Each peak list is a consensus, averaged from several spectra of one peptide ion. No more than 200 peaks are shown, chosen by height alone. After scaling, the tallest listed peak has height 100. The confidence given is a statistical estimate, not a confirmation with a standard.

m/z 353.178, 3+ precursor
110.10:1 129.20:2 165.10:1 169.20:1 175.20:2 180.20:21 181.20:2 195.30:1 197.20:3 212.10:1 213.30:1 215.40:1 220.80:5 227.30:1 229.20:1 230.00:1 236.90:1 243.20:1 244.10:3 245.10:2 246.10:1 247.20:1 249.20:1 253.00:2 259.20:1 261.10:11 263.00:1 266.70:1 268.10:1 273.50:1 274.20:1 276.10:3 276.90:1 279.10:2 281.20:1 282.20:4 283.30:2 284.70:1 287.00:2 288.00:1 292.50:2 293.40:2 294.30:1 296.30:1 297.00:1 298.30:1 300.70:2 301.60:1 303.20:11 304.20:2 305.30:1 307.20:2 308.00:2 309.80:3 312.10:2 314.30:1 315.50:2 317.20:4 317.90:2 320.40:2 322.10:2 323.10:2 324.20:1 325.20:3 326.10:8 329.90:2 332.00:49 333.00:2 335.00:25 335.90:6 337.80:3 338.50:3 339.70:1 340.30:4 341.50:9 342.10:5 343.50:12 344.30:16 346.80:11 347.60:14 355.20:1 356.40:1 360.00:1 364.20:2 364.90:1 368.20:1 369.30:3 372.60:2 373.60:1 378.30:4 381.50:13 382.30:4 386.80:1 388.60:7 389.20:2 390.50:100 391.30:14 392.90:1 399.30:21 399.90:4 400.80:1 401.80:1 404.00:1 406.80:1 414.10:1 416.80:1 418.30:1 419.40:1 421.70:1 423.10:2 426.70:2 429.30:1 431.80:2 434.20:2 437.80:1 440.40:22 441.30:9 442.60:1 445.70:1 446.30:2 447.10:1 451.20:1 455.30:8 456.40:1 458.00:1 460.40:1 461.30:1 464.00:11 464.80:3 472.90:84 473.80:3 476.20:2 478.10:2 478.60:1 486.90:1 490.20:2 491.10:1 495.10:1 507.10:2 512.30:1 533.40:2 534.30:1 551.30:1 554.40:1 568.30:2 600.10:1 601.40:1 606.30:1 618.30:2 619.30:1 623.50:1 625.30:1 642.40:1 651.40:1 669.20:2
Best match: IM[Oxidation]QTQHGAR (99%)
Modified residues: oxidation on M2 | Chemical formula: C42H72N16O14S | Calculated mass: 1056.5135 Da | Backbone bonds with an ion: 6 of 8 | Species: Schizosaccharomyces pombe
Fragment ions:
* 303.20 = y3
* 440.40 = y4
* 220.80 = y4²⁺
* 568.30 = y5
* 335.00 = y6²⁺
* 399.30 = y7²⁺
* 472.90 = y8²⁺
* 261.10 = b2
* 378.30 = b6²⁺
* 390.50 = y7-H2O²⁺
* 441.30 = y4 isotope

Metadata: The sample was taken from Schizosaccharomyces pombe. How were the ions fragmented? By CID. The fragment scans are low resolution (about ±0.5 m/z).